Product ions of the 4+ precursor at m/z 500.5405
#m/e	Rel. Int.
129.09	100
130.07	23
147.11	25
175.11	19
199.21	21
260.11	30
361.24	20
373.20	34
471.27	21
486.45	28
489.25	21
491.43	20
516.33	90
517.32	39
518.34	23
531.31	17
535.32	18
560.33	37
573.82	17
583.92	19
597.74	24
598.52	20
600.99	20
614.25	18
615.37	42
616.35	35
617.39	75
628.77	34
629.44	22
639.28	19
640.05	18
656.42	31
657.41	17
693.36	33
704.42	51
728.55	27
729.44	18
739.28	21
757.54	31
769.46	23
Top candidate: MKLLGAEVRPVTSGAQTLK
Confidence in the match: 99%
Other possibilities: none in contention
Modifications: none; Chemical formula: C87H155N25O26S; Calculated mass: 1998.1296 Da; Precursor mass error: +1.7 ppm; Matched intensity: 48%; Bonds covered: 11 of 18; From protein: Tryptophan synthase beta chain (trpB, A0A7Y7QUA4); Observed mass: 1998.133 Da; Order taken from the database: M1-L3, G5-A6, V8-V11, T17-L18
Assigned peaks:
mz,ion
129.09,y1-H2O
147.11,y1
260.11,b2 or y2
361.24,y3
373.20,b3
471.27,y4-H2O
486.45,y14+++ or b4
489.25,y4
560.33,y5
597.74,b11++
614.25,b6
617.39,y6
628.77,y12++
693.36,y13++
704.42,y7
757.54,y15++

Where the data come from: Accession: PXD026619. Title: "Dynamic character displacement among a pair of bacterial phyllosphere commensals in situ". The study covers Rhizobium sp. Leaf68 and Sphingomonas sp. Leaf257. Proteolysis: trypsin. Fragment spectra were generated by HCD and measured on Orbitrap Fusion. The fragment scans are low resolution (about ±0.5 m/z).